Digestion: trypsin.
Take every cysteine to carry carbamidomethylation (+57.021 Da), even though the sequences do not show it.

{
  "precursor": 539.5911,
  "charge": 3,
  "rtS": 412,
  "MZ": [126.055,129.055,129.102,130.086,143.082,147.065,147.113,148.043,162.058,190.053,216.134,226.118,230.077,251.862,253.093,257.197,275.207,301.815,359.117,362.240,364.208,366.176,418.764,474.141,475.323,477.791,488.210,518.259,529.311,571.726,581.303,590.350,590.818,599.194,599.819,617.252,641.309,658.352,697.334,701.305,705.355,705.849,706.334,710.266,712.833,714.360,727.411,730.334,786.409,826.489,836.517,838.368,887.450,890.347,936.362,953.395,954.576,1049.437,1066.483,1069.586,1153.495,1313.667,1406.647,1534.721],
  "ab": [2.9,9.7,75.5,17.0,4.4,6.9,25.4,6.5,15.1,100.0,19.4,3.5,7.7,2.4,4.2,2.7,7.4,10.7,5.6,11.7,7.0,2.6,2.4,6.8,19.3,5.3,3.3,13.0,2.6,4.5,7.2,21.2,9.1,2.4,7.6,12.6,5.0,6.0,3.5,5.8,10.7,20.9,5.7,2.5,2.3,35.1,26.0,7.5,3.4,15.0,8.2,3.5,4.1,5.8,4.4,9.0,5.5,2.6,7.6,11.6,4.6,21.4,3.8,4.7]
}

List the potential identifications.
* (ac)-M(ox)NDEDKVHDISKK [high, 99%]

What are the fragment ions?
- 147.113: y_1
- 275.207: y_2
- 362.240: y_3
- 475.323: y_4
- 590.350: y_5
- 727.411: y_6
- 364.208: y_6(2+)
- 954.576: y_8
- 477.791: y_8(2+)
- 599.819: y_10(2+)
- 1313.667: y_11
- 714.360: y_12(2+)
- 190.053: b_1
- 890.347: b_7
- 571.726: b_9(2+)
- 129.102: y_1-18
- 130.086: y_1-17
- 257.197: y_2-18
- 590.818: y_10-18(2+)
- 705.355: y_12-18(2+)
- 705.849: y_12-17(2+)
- 599.194: b_5-64
- 1406.647: b_12-64
- 162.058: a_1
- 518.259: prec-64(3+)
- 216.134: internal SK
- 230.077: internal ND
- 253.093: internal HD
- 359.117: internal NDE
- 366.176: internal HDI

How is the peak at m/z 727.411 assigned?
Peak m/z 727.411 -> y_6: the last 6 residues (HDISKK), charge 1+.

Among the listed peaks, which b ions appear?
b1, b7 and b9.